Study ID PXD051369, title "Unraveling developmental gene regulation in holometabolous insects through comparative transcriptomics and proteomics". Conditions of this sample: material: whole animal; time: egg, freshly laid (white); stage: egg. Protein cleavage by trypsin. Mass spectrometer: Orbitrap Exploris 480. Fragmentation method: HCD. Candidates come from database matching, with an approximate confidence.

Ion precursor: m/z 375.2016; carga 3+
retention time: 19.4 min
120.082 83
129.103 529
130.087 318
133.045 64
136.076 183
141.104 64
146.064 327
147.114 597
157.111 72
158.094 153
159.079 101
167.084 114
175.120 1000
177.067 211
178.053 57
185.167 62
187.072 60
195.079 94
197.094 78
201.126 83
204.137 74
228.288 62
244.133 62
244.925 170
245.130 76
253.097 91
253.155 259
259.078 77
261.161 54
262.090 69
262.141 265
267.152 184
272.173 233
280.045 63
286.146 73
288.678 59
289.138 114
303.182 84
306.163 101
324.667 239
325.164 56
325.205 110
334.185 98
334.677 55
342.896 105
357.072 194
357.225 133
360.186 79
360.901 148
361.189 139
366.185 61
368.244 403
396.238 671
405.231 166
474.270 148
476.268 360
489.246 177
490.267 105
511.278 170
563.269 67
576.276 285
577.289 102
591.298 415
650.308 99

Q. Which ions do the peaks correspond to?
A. y1 (175.120), y2 (306.163), y3 (405.231), y4 (476.268), y5 (591.298), b4 (396.238), b5++ (267.152), b6++ (324.667), b7++ (360.186), y1-H2O (157.111), y1-NH3 (158.094), y2-NH3 (289.138), a4 (368.244)

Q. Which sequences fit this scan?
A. {"RPAAHDAVMR": "secure"}

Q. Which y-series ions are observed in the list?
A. y1, y2, y3, y4 and y5.

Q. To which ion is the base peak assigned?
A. Ion y1 is the peak at m/z 175.120: the last residue (R), charge 1+.

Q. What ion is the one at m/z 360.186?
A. The peak at m/z 360.186 comes from b7++, that is, the first 7 residues (RPAAHDA), charge 2+.

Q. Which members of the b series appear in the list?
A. b4, b5, b6 and b7.